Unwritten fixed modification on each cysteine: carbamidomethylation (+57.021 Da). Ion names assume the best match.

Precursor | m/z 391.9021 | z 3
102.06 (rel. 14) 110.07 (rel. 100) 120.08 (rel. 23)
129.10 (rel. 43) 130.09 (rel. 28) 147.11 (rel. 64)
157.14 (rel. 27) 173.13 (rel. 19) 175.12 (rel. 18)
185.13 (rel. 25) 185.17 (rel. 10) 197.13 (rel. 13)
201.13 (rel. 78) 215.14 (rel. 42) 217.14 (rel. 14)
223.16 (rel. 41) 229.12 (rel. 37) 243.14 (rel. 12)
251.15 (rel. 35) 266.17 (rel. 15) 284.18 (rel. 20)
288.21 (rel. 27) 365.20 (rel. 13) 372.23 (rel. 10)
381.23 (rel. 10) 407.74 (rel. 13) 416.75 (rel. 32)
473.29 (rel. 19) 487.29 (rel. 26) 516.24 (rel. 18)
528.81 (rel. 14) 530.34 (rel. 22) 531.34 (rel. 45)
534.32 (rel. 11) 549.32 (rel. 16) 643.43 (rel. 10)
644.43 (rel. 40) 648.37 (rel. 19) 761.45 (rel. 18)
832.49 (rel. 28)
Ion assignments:
110.07: imm(H)
201.13: a2
147.11: y1
129.10: y1-H2O
215.14: EI-CO internal
223.16: HI-CO internal
229.12: b2
251.15: HI internal
416.75: y7++
832.49: y7
130.09: y1-NH3
157.14: IA-CO internal
185.13: IA internal
284.18: y2
473.29: y8++
648.37: y5
761.45: y6
266.17: y2-H2O
528.81: y9-H2O++
102.06: imm(E)
365.20: LNH internal
243.14: EI internal
534.32: y4
381.23: y6++
Best hit: VEIALNHIHK
Estimated probability: 0.99
Modified residues: none
Molecular formula: C53H88N16O14
Precursor mass error: +15.2 ppm
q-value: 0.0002
Source protein: Sn-glycerol-3-phosphate ABC transporter ATP-binding protein UgpC (ugpC, A0AAW9JZV2)
Protein positions: 2-11
Neutral mass: 1172.684 Da
Order not shown by the fragments: V1-E2, H7-I8

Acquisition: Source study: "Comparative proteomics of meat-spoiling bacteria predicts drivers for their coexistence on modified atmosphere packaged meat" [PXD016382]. Recorded for this sample: material: bacterial cells; medium: meat simulation medium; time: exponential growth phase. The digesting enzyme was trypsin. Data were collected with HCD fragmentation on Q Exactive HF-X.